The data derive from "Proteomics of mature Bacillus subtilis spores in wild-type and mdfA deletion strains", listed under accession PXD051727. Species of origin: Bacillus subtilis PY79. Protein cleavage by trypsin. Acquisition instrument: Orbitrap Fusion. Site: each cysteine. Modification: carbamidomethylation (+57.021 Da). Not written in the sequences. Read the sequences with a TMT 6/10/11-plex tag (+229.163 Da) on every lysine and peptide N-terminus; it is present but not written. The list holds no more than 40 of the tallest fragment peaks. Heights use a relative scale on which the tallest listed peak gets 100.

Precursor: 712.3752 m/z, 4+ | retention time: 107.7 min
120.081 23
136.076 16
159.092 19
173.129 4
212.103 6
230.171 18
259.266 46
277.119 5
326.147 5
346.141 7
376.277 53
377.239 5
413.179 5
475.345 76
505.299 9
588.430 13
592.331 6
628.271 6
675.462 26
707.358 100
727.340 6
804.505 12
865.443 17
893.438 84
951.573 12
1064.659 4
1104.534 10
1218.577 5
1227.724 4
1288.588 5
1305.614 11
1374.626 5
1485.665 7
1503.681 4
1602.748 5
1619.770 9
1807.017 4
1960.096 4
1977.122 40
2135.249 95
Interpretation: FQSDWPNNSSQVYLFESLVK
Confidence: 0.99
PTMs: only the fixed ones
Chemical formula: C126[13C]8H198N28[15N]2O38
Mass error: +0.9 ppm
Intensity explained: 73%
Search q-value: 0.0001
Protein: Sporulation protein YdcC (ydcC, P96619)
Protein positions: 110-129
Observed mass: 2845.472 Da
Matched peaks: y1+ 376.28 | y2+ 475.35 | y3+ 588.43 | y4+ 675.46 | y5+ 804.51 | y6+ 951.57 | y7+ 1064.66 | y8+ 1227.72 | b1+ 377.24 | b2+ 505.30 | b3+ 592.33 | b4+ 707.36 | b5+ 893.44 | b7+ 1104.53 | b8+ 1218.58 | b9+ 1305.61 | b12+ 1619.77 | b9-NH3+ 1288.59 | b10-H2O+ 1374.63 | b11-NH3+ 1503.68 | b12-NH3+ 1602.75 | a5+ 865.44 | int. PN 212.10 | int. FE 277.12 | int. PNN 326.15 | int. PNNS 413.18 | int. PNNSSQ 628.27 | F immonium 120.08 | Y immonium 136.08 | W immonium 159.09 | cleaved tag 230.17